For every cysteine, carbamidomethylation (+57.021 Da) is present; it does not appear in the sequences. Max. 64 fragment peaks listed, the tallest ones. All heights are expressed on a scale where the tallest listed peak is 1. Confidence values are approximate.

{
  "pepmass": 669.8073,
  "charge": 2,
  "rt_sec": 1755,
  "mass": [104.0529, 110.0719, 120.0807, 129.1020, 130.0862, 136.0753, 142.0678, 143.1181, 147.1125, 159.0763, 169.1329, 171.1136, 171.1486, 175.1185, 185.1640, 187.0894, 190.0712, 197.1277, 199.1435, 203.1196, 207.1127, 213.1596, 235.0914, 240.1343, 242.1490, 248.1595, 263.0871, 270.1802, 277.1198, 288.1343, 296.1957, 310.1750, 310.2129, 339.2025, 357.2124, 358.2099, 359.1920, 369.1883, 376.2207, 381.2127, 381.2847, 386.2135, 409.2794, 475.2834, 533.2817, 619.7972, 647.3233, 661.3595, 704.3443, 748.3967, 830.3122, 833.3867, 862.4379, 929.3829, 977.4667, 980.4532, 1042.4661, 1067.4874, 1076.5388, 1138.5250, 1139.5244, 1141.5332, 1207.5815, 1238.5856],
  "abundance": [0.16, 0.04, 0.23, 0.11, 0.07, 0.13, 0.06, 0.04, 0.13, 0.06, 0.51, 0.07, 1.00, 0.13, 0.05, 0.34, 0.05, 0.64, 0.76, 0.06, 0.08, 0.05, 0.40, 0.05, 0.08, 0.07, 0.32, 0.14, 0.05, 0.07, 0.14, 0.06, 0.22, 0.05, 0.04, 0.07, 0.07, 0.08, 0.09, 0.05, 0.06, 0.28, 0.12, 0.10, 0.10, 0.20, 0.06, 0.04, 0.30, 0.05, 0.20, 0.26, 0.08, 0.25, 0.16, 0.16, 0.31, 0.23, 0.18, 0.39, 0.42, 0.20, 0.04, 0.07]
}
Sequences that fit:
1) MMVDNSWVQTK - 0.90
Mods: none
Matched intensity: 19%
Bond coverage: 10 of 10
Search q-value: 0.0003
Peptide ends: one end was not made by the enzyme
Peaks accounted for:
104.0529  Imm-M
129.1020  y1-H2O
130.0862  y1-NH3
147.1125  y1
235.0914  a2
248.1595  y2
263.0871  b2
358.2099  y3-H2O
359.1920  y3-NH3
376.2207  y3
475.2834  y4
661.3595  y5
748.3967  y6
862.4379  y7
977.4667  y8
1076.5388  y9
1207.5815  y10

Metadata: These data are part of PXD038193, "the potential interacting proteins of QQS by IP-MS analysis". Source organism: Arabidopsis thaliana. Conditions of this sample: material: anthers; time: flower stage 12-15; genotype: wild type; extract: anti-FLAG immunoprecipitation. The sample was digested using trypsin. Spectra were acquired by HCD fragmentation; the instrument was LTQ.